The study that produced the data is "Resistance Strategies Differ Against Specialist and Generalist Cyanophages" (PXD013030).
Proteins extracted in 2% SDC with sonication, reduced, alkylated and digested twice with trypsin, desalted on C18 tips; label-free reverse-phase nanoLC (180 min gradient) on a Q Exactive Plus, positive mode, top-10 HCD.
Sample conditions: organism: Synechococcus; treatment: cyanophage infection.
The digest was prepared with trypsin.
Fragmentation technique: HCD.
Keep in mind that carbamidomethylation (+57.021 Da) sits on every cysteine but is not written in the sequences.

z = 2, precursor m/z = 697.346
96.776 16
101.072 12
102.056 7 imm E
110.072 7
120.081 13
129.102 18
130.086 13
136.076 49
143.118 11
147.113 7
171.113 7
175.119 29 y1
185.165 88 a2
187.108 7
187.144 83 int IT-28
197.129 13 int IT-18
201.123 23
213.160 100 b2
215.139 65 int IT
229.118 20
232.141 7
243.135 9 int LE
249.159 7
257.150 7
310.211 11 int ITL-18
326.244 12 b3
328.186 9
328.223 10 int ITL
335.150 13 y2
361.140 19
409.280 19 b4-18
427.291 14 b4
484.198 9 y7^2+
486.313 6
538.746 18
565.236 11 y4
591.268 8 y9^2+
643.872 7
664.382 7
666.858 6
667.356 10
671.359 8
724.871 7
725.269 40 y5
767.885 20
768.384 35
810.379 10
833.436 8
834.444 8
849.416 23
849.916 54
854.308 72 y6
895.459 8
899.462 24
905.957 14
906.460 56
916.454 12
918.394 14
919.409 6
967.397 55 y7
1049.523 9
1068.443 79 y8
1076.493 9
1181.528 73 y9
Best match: IVITLECTECR
Match probability: 0.65
Also possible: LVITLECTECR, 0.35
The sequence fits with Ile and with Leu.
Precursor neutral mass: 1392.677 Da